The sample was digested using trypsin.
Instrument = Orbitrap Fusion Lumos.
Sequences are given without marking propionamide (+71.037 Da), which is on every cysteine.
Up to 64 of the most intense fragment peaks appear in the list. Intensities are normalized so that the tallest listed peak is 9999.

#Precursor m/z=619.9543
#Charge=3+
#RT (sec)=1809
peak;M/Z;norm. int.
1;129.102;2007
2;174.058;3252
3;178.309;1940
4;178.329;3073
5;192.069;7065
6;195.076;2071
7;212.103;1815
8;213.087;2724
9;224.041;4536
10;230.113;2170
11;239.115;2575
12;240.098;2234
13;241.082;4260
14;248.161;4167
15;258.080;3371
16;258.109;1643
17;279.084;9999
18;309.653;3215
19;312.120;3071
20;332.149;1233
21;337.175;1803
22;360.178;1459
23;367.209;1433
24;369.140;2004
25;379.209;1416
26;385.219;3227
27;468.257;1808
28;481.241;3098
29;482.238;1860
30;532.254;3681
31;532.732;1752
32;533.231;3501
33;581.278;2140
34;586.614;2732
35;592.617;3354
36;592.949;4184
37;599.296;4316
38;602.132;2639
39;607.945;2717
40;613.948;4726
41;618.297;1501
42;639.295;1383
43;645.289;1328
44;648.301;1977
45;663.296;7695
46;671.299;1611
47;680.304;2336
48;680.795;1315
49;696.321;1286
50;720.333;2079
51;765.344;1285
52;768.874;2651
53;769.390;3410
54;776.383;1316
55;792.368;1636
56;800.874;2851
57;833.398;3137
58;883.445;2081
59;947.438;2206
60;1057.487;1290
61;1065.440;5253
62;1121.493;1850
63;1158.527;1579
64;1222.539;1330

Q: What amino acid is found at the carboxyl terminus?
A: Lysine, symbol K.

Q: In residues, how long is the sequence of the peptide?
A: The peptide is 16 residues long.

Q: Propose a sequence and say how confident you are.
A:
  QEAGIHTCNGLMM[+15.9949]HTK: 95%

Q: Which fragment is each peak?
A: 248.16 -> y2; 385.22 -> y3; 532.25 -> y4; 663.30 -> y5; 332.15 -> y5 2+; 776.38 -> y6; 833.40 -> y7; 947.44 -> y8; 1121.49 -> y9; 1222.54 -> y10; 680.30 -> y11 2+; 765.34 -> y13 2+; 800.87 -> y14 2+; 258.11 -> b2; 129.10 -> y1-H2O; 367.21 -> y3-H2O; 468.26 -> y4-CH4SO; 599.30 -> y5-CH4SO; 645.29 -> y5-H2O; 883.45 -> y8-CH4SO; 1057.49 -> y9-CH4SO; 648.30 -> y11-CH4SO 2+; 671.30 -> y11-H2O 2+; 768.87 -> y14-CH4SO 2+; 792.37 -> y14-NH3 2+; 240.10 -> b2-H2O; 241.08 -> b2-NH3; 312.12 -> b3-NH3; 369.14 -> b4-NH3; 481.24 -> b5-H2O; 618.30 -> b6-H2O; 309.65 -> b6-H2O 2+; 720.33 -> b7-NH3; 360.18 -> b7-H2O 2+; 1065.44 -> b10-NH3; 532.73 -> b10-H2O 2+; 533.23 -> b10-NH3 2+; 230.11 -> a2; 613.95 -> precursor-H2O 3+; 239.12 -> HT internal; 279.08 -> MM[+15.9949] internal; 379.21 -> AGIH internal

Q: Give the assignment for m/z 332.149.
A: That's y5 2+ at m/z 332.149, in other words the last 5 residues (MMHTK), charge 2+.

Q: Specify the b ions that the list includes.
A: b2.